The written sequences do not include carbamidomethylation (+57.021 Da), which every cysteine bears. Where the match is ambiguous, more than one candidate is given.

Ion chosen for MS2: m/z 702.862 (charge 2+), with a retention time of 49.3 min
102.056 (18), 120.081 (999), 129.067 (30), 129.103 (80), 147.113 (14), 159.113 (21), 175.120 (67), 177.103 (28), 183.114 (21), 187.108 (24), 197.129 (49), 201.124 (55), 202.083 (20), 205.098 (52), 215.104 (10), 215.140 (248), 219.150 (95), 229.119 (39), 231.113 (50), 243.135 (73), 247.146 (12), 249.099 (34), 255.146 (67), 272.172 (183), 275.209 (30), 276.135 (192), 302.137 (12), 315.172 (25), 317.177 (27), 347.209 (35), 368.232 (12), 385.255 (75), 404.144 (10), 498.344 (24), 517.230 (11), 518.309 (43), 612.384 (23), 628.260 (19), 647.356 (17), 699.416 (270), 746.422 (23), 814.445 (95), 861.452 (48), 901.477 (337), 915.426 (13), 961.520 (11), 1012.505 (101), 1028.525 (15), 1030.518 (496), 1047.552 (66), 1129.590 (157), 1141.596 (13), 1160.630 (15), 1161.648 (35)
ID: AGFVESDSNILPR, very high
Molecular formula: C61H97N17O21
Calculated monoisotopic mass: 1403.7045 Da
Matched intensity: 76%
Neutral mass: 1403.709 Da
Peak annotations:
* 175.12 = y1
* 272.17 = y2
* 385.26 = y3
* 498.34 = y4
* 612.38 = y5
* 699.42 = y6
* 814.45 = y7
* 901.48 = y8
* 1030.52 = y9
* 1129.59 = y10
* 129.07 = b2
* 276.14 = b3
* 255.15 = y2-NH3
* 368.23 = y3-NH3
* 1012.51 = y9-H2O
* 177.10 = internal GF-CO
* 201.12 = internal VE-CO
* 202.08 = internal SN
* 205.10 = internal GF
* 219.15 = internal FV-CO
* 229.12 = internal VE
* 247.15 = internal FV
* 404.14 = internal SDSN
* 102.06 = E immonium
* 120.08 = F immonium
Apparently also in the isolation window: EILSVDVEGWKK, 2+, precursor 701.88. Ions: y1 147.11, b2 243.14, y2 275.21, y4 518.31, y5 647.36, y6 746.42, y7 861.45, y9 1047.55, y10 1160.63

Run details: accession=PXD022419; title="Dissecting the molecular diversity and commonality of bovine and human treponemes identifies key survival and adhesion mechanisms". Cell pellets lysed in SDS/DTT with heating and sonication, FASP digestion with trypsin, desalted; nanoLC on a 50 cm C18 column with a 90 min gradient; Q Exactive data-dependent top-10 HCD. Experimental condition: material: cell pellet. Digested with trypsin. Instrument used: Q Exactive.